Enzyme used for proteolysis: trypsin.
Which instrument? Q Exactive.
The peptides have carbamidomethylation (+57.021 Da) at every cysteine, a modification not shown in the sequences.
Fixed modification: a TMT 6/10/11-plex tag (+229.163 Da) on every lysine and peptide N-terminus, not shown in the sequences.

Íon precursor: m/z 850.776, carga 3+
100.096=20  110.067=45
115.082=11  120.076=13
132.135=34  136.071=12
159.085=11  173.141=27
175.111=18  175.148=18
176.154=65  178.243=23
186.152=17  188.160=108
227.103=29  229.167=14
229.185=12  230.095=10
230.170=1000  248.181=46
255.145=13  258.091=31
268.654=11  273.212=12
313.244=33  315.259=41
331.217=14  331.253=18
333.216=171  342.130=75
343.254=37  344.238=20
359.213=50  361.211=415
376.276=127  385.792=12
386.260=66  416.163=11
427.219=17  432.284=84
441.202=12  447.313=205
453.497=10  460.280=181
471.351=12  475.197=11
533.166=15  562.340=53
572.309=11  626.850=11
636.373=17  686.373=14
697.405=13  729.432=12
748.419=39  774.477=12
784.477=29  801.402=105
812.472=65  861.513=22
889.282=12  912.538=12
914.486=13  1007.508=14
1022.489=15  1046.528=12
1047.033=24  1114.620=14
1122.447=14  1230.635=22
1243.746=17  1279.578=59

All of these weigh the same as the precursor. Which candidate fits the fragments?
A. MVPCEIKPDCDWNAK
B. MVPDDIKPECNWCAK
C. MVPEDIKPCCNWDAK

Pick C, MVPEDIKPCCNWDAK.

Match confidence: 99%
Fragment matches: y1 (376.276); y2 (447.313); y3 (562.340); y4 (748.419); y6 (1022.489); y8 (1279.578); b1 (361.211); b2 (460.280); b4 (686.373); b5 (801.402); b6 (914.486); b7 2+ (636.373); a1 (333.216); a2 (432.284); PED internal (342.130); PEDIK internal (812.472); tag ion (230.170)